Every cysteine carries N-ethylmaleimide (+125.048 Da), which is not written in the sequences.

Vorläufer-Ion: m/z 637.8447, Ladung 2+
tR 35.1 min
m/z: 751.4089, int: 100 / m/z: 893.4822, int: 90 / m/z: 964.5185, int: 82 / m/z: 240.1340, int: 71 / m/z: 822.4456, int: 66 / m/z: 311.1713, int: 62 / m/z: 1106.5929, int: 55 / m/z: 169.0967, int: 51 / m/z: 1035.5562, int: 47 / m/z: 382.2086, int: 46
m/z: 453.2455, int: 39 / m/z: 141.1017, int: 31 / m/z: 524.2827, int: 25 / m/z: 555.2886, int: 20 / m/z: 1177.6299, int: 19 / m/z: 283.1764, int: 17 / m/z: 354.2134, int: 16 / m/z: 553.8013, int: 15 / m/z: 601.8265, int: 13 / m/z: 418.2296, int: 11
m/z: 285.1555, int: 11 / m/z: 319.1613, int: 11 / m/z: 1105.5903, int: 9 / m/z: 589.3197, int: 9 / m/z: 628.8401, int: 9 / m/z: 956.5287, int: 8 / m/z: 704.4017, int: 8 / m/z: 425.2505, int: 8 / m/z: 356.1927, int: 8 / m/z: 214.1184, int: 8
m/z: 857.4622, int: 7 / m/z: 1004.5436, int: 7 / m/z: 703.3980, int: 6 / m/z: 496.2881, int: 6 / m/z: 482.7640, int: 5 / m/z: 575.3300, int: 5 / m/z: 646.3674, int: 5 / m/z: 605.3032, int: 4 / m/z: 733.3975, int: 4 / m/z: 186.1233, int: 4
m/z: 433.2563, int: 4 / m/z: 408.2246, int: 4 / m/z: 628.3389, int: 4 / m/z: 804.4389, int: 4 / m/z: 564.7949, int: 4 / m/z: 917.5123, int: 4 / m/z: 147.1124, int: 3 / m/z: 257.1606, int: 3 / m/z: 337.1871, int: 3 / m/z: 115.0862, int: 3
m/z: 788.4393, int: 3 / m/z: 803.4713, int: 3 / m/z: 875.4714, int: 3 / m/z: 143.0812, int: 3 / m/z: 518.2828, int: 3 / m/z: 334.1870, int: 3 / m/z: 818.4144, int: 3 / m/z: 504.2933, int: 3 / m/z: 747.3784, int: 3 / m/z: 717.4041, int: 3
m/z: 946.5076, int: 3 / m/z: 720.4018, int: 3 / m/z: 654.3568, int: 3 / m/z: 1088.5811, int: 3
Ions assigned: 147.1124 = y1 +K | 319.1613 = y3 +GD | 418.2296 = y4 +V | 555.2886 = y5 +H | 654.3568 = y6 +V | 751.4089 = y7 +P | 822.4456 = y8 +A | 893.4822 = y9 +A | 964.5185 = y10 +A | 482.7640 = y10++ | 1035.5562 = y11 +A | 518.2828 = y11++ | 1106.5929 = y12 +A | 553.8013 = y12++ | 1177.6299 = y13 +A | 589.3197 = y13++ | 169.0967 = b2 +PA | 240.1340 = b3 +A | 311.1713 = b4 +A | 382.2086 = b5 +A | 453.2455 = b6 +A | 524.2827 = b7 +A | 720.4018 = b9 +PV | 857.4622 = b10 +H | 956.5287 = b11 +V | 564.7949 = b13++ +GD | 733.3975 = y7-H2O | 804.4389 = y8-H2O | 875.4714 = y9-H2O | 946.5076 = y10-H2O | 1088.5811 = y12-H2O | 141.1017 = a2 | 283.1764 = a4 | 354.2134 = a5 | 425.2505 = a6 | 496.2881 = a7 | 628.8401 = precursor-H2O++ | 115.0862 = int AA-CO | 143.0812 = int AA | 214.1184 = int AAA | 285.1555 = int AAAA | 334.1870 = int PVH | 433.2563 = int PVHV | 605.3032 = int PVHVGD
Interpretation: PAAAAAAPVHVGDK (prob. 0.99)
Molecular formula: C56H91N17O17
Theoretical neutral mass: 1273.6779 Da
Explained intensity: 91%
Source protein: BY PROTMAP: gi|647396479|emb|CDR38723.1| RHTO0S03e12574g1_1 [Rhodosporidium toruloides] (FGENESH: predicted gene_17.26, A0A0K3CRI7)
Protein positions: 49-62
Taxon: Rhodotorula toruloides
Measured neutral mass: 1273.675 Da
Cleavage: one end was not made by the enzyme
Residues whose order the peaks leave open: G12-D13

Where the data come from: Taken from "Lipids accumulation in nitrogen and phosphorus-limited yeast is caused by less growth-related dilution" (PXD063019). The study covers Yarrowia lipolytica and Rhodotorula toruloides. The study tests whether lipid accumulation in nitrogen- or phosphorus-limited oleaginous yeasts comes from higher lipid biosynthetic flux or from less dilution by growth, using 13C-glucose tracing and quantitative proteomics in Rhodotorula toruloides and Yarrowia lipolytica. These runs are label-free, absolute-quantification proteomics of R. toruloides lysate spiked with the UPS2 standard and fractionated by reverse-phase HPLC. The sample: strain: IFO0880; material: cells; method: label-free data-dependent acquisition, Orbitrap Fusion Lumos. Digestion protease: trypsin. Fragmentation used: HCD.